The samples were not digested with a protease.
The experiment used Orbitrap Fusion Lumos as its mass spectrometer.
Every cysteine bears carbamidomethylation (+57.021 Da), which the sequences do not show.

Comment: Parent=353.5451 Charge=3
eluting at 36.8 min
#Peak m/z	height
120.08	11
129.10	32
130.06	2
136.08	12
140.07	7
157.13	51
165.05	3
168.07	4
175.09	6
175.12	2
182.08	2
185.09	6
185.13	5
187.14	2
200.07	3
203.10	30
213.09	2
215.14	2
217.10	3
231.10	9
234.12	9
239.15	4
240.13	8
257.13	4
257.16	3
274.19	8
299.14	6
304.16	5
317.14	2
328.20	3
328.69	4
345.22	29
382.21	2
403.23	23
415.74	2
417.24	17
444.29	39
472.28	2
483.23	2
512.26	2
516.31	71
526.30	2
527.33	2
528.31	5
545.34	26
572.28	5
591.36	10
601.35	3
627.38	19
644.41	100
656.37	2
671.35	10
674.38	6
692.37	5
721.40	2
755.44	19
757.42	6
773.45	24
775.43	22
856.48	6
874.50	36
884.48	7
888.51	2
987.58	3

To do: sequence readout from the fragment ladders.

For the precursor at m/z 353.5451 in charge state 3+, the neutral mass is 1057.613 Da.

y series, read from the C-terminus, starting from water plus a proton (19.018):
y2 274.19: +255.17 = a gap that fits R + V (order open)
y3 403.23: +129.04 = E
y4 516.31: +113.08 = L/I
y5 644.41: +128.10 = K
y6 773.45: +129.04 = E
y7 874.50: +101.05 = T
y8 987.58: +113.08 = L/I
From: last y ion; to: whole peptide (MH+); difference: 71.04 = A

Together the steps give ALTEKLE[255.17 Da], with each open stretch written as its mass. Any L could be I.

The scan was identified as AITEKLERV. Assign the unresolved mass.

255.17 Da is RV, whose residues add up to 255.170.
Calculated mass 1057.613 Da; observed 1057.613 Da.

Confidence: 0.99
Fragment matches: 274.19: y2, 403.23: y3, 516.31: y4, 644.41: y5, 773.45: y6, 874.50: y7, 987.58: y8, 185.13: b2, 257.16: y2-NH3, 627.38: y5-NH3, 755.44: y6-H2O, 856.48: y7-H2O, 157.13: a2, 187.14: int(IT-CO), 203.10: int(TE-CO), 213.09: int(TE-H2O), 215.14: int(IT), 231.10: int(TE), 472.28: int(ITEK), 527.33: int(KLER)